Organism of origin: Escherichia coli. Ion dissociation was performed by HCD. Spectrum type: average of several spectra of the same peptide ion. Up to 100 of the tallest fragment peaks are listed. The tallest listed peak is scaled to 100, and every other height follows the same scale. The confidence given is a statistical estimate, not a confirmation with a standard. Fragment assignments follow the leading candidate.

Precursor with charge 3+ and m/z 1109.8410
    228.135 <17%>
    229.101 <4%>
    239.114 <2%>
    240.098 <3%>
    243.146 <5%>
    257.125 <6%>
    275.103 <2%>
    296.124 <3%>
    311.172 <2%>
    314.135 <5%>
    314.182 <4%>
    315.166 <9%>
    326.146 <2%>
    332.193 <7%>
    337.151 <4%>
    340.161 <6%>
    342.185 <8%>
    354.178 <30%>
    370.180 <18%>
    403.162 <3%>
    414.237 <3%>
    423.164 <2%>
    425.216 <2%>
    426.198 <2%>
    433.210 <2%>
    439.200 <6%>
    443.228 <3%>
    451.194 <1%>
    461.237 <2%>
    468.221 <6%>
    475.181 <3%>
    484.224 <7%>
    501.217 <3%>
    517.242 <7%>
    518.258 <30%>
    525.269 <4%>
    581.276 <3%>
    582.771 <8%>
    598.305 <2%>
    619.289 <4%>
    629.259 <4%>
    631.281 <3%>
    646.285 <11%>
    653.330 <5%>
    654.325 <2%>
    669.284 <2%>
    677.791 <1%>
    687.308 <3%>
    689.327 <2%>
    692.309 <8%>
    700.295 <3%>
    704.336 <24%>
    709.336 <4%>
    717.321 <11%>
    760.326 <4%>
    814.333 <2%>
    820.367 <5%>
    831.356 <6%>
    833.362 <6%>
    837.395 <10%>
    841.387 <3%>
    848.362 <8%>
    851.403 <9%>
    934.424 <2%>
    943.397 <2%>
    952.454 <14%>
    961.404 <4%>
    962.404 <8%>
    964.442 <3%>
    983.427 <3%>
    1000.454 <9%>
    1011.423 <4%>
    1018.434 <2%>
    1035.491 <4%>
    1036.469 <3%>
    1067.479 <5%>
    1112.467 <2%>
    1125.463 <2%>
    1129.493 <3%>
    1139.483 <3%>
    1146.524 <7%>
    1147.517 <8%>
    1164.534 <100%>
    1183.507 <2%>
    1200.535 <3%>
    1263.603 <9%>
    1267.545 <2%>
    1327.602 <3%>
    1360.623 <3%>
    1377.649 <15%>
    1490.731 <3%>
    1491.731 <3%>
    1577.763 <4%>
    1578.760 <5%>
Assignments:
m/z 332.193: y3 +QGK
m/z 461.237: y4 +E
m/z 518.258: y5 +G
m/z 704.336: y6 +W
m/z 851.403: y7 +F
m/z 952.454: y8 +T
m/z 1067.479: y9 +D
m/z 1164.534: y10 +P
m/z 582.771: y10^2
m/z 1263.603: y11 +V
m/z 1377.649: y12 +N
m/z 689.327: y12^2
m/z 1490.731: y13 +I
m/z 1577.763: y14 +S
m/z 370.180: b3 +C(pyrocam)LI
m/z 484.224: b4 +N
m/z 581.276: b5 +P
m/z 709.336: b6 +Q
m/z 837.395: b7 +Q
m/z 1000.454: b8 +Y
m/z 1129.493: b9 +E
m/z 1200.535: b10 +A
m/z 314.182: y3-H2O
m/z 315.166: y3-NH3
m/z 443.228: y4-H2O
m/z 687.308: y6-NH3
m/z 468.221: y8-NH3^2
m/z 1146.524: y10-H2O
m/z 1147.517: y10-NH3
m/z 1360.623: y12-NH3
m/z 692.309: b6-NH3
m/z 820.367: b7-NH3
m/z 983.427: b8-NH3
m/z 1112.467: b9-NH3
m/z 1183.507: b10-NH3
m/z 229.101: a2
m/z 342.185: a3
m/z 228.135: internal-IN
m/z 257.125: internal-QQ
m/z 296.124: internal-PDT-H2O
m/z 311.172: internal-NVP
m/z 314.135: internal-PDT
m/z 340.161: internal-NPQ
m/z 354.178: internal-PQQ
m/z 414.237: internal-SINV
m/z 423.164: internal-MYQ
m/z 426.198: internal-NVPD
m/z 501.217: internal-WGEQ
m/z 517.242: internal-PQQY
m/z 646.285: internal-PQQYE
m/z 717.321: internal-PQQYEA
m/z 1491.731: y13 M+1
m/z 1578.760: y14 M+1
Assignment: C(pyrocam)LINPQQYEAMYQQSINVPDTFWGEQGK
Assignment confidence: 0.99
Calculated mass: 3326.5012 Da
Backbone bonds with an ion: 20 of 27
Protein match: Acetyl-coenzyme A synthetase (acs, P27550)
Taxon: Escherichia coli